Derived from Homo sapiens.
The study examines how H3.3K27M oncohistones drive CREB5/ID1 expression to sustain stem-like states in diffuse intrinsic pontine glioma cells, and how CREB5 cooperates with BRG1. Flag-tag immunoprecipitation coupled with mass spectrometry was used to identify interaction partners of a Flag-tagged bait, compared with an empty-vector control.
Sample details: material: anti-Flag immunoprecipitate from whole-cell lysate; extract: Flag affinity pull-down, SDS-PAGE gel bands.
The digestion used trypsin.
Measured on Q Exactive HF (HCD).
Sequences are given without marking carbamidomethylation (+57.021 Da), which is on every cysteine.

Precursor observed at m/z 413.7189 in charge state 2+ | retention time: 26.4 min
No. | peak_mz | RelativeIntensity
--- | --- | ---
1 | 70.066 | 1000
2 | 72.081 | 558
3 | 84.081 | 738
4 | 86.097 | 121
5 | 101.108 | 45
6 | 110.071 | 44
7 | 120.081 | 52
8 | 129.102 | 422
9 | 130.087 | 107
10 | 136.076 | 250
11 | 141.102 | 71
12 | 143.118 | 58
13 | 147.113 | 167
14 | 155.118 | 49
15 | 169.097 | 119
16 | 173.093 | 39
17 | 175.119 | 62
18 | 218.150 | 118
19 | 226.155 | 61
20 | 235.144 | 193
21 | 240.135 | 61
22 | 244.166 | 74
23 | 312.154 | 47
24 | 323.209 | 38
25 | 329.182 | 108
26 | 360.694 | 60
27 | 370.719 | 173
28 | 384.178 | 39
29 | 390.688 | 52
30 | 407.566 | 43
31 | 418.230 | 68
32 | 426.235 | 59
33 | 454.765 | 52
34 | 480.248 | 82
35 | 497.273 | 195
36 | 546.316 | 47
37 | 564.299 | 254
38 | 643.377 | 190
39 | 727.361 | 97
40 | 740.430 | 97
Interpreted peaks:
mz,ion
147.113,y1 +K
564.299,y6
727.361,y7 +Y
129.102,y1-H2O
130.087,y1-NH3
235.144,a2
72.081,immonium V
84.081,immonium K-NH3
101.108,immonium K
136.076,immonium Y
Best match: VYGTTGTK
Estimated confidence: 90%
Theoretical neutral mass: 825.4232 Da
Mass error: +0.0 ppm
Bonds covered: 3 of 7
Order taken from the database: G3-T7